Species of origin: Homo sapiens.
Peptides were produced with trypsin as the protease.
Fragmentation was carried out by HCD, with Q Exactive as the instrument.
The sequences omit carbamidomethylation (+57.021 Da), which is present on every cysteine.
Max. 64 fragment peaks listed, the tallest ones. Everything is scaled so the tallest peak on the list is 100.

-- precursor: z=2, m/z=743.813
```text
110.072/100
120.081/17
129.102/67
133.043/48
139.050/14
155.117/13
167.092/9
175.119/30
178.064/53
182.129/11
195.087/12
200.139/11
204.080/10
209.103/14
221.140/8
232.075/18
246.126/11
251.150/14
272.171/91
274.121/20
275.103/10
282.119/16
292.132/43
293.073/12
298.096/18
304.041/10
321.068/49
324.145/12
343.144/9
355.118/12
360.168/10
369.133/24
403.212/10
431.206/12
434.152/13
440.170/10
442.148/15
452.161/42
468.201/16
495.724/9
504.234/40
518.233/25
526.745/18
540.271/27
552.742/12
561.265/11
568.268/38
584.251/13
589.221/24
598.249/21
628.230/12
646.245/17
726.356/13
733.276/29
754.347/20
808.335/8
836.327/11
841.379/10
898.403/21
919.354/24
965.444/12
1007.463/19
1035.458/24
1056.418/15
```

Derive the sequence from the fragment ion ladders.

A precursor at m/z 743.813 with charge 2+ means a neutral mass of 1485.611 Da.

The y series is read from the C-terminus and starts from water plus a proton (19.018):
y2 292.132: +273.114 = a gap consistent with C(+57.02) + L/I, or S + W
y3 452.161: +160.029 = C(+57.02)
y4 589.221: +137.060 = H
y5 646.245: +57.024 = G
y6 733.276: +87.031 = S
y7 919.354: +186.078 = W
y8 1056.418: +137.064 = H
Step from the final y ion to the whole peptide (MH+): 430.20 = a gap, left open

b ladder as read from the N-terminus, with a proton (1.007) as the base:
b2 200.139: +199.132 = a gap consistent with A + K
b3 360.168: +160.029 = C(+57.02)
b4 431.206: +71.038 = A
b5 568.268: +137.062 = H
b6 754.347: +186.079 = W
b7 841.379: +87.032 = S
b8 898.403: +57.024 = G
b9 1035.458: +137.055 = H
Step from the last b ion to MH+ less water: 433.15 = a gap, left open

Putting the steps together: [199.132]CAHWSGHC[273.114]. This is not a full sequence.

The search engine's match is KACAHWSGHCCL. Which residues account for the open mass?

199.132: KA, 199.132 by calculation
273.114: C(cam)L, 273.115 by calculation
The peptide's calculated mass is 1485.606 Da.

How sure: 0.99
Annotated peaks:
y2 +CL	292.132
y3 +C	452.161
y4 +H	589.221
y5 +G	646.245
y6 +S	733.276
y7 +W	919.354
y8 +H	1056.418
b2 +KA	200.139
b3 +C	360.168
b4 +A	431.206
b5 +H	568.268
b6 +W	754.347
b7 +S	841.379
b8 +G	898.403
b9 +H	1035.458
b9^2	518.233
b10^2 +C	598.249
y2-H2O	274.121
y3-H2O	434.152
b2-H2O	182.129
b3-NH3	343.144
a4	403.212
a5	540.271
a9	1007.463
int. SGH	282.119
int. GHC	355.118
int. CAH	369.133
int. ACAH	440.170
int. SGHC	442.148
int. HWSG	468.201
Imm-H	110.072
Imm-C(cam)	133.043